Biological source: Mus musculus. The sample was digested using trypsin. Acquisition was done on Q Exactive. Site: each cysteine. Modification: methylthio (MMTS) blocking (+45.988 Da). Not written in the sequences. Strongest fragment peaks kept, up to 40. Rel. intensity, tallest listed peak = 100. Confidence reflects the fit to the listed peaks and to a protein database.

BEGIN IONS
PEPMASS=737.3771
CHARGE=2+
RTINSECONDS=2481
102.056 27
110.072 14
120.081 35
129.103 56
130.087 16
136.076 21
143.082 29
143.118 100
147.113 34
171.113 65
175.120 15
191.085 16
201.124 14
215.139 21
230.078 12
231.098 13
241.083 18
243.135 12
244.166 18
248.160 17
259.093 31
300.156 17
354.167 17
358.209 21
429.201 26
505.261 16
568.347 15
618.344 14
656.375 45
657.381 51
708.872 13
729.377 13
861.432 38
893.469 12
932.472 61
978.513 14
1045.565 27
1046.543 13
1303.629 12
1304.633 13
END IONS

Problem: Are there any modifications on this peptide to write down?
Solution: No, none to report.

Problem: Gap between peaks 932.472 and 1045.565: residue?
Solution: Difference 113.093, in line with leucine or isoleucine (L/I) (residue mass 113.084).

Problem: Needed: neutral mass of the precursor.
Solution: Mass (neutral) 1472.740 Da, computed as (m/z − 1.00728) × 2.

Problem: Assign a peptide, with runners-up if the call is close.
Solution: AVEELADQLEQTK
ID confidence: almost certain

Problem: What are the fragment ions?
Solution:
102.06: imm. E
129.10: y1-H2O
130.09: y1-NH3
143.12: a2
147.11: y1
171.11: b2
215.14: int. EL-CO
231.10: int. EE-CO
241.08: int. EE-H2O
243.14: int. EL
248.16: y2
259.09: int. EE
300.16: b3
358.21: y3-H2O
429.20: b4
505.26: y4
618.34: y5
729.38: y6-NH3
861.43: y7
932.47: y8
1045.57: y9
1303.63: y11
1304.63: y11 isotope